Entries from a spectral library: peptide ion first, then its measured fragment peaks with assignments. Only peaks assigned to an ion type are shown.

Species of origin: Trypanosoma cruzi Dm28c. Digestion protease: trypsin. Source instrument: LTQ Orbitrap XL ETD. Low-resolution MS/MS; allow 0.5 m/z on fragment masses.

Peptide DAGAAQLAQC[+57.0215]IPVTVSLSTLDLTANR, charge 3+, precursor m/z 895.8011
360.23(13.85) (y3)
461.20(21.77) (y4)
514.31(6.06) (b6)
574.39(16.43) (y5)
575.39(4.41) (y5 iso1)
627.38(18.20) (b7)
628.42(5.50) (b7 iso1)
671.45(5.44) (y6-H2O)
672.40(5.76) (y6-NH3)
689.45(62.40) (y6)
690.40(23.29) (y6 iso1)
698.39(12.26) (b8)
699.36(4.12) (b8 iso1)
739.45(29.22) (b15-H2O++)
783.10(21.63) (b16-H2O++)
792.29(9.48) (b16++)
793.94(9.60) (y15++)
802.52(27.22) (y7)
803.49(9.63) (y7 iso1)
826.52(9.64) (b9)
827.49(4.26) (b9 iso1)
839.59(29.64) (b17-H2O++)
850.48(11.56) (y16++)
903.58(13.68) (y8)
904.56(6.13) (y8 iso1)
985.73(10.25) (y18-H2O++)
986.45(13.64) (b10)
990.37(100.00) (y9 or b20-H2O++)
1021.27(13.12) (y19-H2O++)
1099.42(55.42) (b11)
1100.55(24.80) (b11 iso1)
1103.64(6.68) (y10)
1104.48(5.81) (y10 iso1)
1113.24(14.34) (b22++)
1154.79(10.71) (b23-H2O++)
1163.76(19.14) (b23++)
1190.61(30.62) (y11)
1191.73(5.98) (y11 iso1)
1295.58(9.27) (b13)
1296.65(5.50) (b13 iso1)
1495.76(13.64) (b15)
1496.90(5.92) (b15 iso1)
Posterior probability: 99%

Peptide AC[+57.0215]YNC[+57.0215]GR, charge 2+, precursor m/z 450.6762
204.05(5.09) (a2)
232.03(29.69) (b2 or y2)
392.18(11.19) (y3)
393.17(1.79) (y3 iso1)
395.22(7.74) (b3)
415.24(33.45) (y6++)
506.22(35.62) (y4)
507.20(6.40) (y4 iso1)
509.14(2.87) (b4)
669.26(100.00) (y5)
670.24(26.73) (y5 iso1)
Posterior probability: 99%